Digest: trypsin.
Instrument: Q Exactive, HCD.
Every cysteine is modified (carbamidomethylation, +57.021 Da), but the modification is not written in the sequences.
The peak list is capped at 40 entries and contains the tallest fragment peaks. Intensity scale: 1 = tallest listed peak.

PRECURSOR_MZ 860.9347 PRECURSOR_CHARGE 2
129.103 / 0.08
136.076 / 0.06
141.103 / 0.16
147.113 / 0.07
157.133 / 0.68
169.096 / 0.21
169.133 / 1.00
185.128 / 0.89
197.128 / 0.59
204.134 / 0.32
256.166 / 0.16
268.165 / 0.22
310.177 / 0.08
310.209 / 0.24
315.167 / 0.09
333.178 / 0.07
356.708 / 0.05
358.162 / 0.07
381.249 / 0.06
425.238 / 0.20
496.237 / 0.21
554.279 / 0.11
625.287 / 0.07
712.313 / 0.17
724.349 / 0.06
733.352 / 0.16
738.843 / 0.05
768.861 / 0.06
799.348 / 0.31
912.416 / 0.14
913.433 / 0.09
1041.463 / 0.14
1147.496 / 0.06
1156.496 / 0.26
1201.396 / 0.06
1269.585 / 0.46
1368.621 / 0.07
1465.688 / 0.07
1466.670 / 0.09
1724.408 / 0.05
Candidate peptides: {"AIAPVLDELSSEYEGK": "very high, 99%"}
Formula: C76H121N17O28 | Error: -1.1 ppm | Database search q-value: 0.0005 | Precursor neutral mass: 1719.855 Da | Order taken from the database: A1-I2, P4-V5
Ions assigned: 169.133 -> int PV-CO, 185.128 -> b_2, 157.133 -> a_2, 197.128 -> int PV, 1269.585 -> y_11, 204.134 -> y_2, 799.348 -> y_7, 1156.496 -> y_10, 310.209 -> int PVL, 268.165 -> int APV, 496.237 -> y_4, 169.096 -> int AP, 425.238 -> int PVLD, 712.313 -> y_6, 256.166 -> b_3, 733.352 -> y_13 2+, 141.103 -> int AP-CO, 912.416 -> y_8, 1041.463 -> y_9, 554.279 -> int PVLDE, 315.167 -> y_3-H2O, 129.103 -> y_1-H2O, 333.178 -> y_3, 147.113 -> y_1, 1465.688 -> y_13, 625.287 -> y_5, 358.162 -> int LDE, 768.861 -> y_14 2+, 724.349 -> y_13-H2O 2+, 136.076 -> imm(Y), 381.249 -> int IAPV